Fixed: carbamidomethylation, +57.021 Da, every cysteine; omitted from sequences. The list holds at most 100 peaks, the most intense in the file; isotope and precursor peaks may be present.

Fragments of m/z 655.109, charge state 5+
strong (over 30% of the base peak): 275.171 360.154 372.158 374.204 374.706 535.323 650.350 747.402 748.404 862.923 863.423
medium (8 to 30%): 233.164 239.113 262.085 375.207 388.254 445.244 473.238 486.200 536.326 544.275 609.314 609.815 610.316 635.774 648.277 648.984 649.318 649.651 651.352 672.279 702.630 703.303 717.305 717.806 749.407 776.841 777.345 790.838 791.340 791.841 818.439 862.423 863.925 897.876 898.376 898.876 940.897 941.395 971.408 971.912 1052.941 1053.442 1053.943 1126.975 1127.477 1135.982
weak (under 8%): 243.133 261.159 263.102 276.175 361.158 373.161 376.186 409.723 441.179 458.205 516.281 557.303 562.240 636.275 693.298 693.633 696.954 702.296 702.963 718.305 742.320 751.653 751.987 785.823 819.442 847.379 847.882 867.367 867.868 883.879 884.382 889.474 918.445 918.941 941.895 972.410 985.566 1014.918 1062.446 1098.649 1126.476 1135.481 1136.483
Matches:
- EIM(ox)NWGSYM(ox)HSHGLHFYFLAAPDFIAGK, good, 90%
Chemical formula: C153H211N37O40S2 | Explained intensity: 58% | Bond coverage: 9 of 27 | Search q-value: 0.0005 | Taxon: Methanothermobacter thermautotrophicus | Observed mass: 3270.509 Da
Peak annotations: 233.164 is int FL-28 | 243.133 is b2 | 261.159 is int FL | 262.085 is int M(ox)N | 263.102 is int DF | 275.171 is y3 | 276.175 is y3 isotope | 360.154 is int PDF | 361.158 is int PDF isotope | 372.158 is b3-18 | 373.161 is b3-18 isotope | 374.204 is y7^2 | 374.706 is y7^2 isotope | 375.207 is y7^2 2nd isotope | 376.186 is int DFI | 388.254 is y4 | 409.723 is y8^2 | 445.244 is y9^2 | 458.205 is int FYF | 473.238 is int PDFI | 486.200 is b4-18 | 535.323 is y5 | 536.326 is y5 isotope | 544.275 is int PDFIA | 650.350 is y6 | 651.352 is y6 isotope | 672.279 is b5-18 | 747.402 is y7 | 748.404 is y7 isotope | 749.407 is y7 2nd isotope | 818.439 is y8 | 819.442 is y8 isotope | 889.474 is y9 | 897.876 is b15-18^2 | 898.376 is b15-18^2 isotope | 898.876 is b15-18^2 2nd isotope | 971.408 is b16-18^2 | 971.912 is b16-18^2 isotope | 972.410 is b16-18^2 2nd isotope | 1052.941 is b17-18^2 | 1053.442 is b17-18^2 isotope | 1053.943 is b17-18^2 2nd isotope | 1126.476 is b18-18^2 | 1126.975 is b18-17^2 | 1127.477 is b18-17^2 isotope | 1135.481 is b18^2 | 1135.982 is b18^2 isotope | 1136.483 is b18^2 2nd isotope

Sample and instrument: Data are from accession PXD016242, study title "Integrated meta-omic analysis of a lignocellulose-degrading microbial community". Recorded for this sample: organism: SEM1b microbial consortium (Ruminiclostridium thermocellum, Coprothermobacter proteolyticus, Methanothermobacter thermautotrophicus and others); material: cells from culture; medium: spruce cellulose medium; time: 18 h. Peptides were produced with trypsin as the protease. How were the spectra acquired? On Q Exactive, using HCD.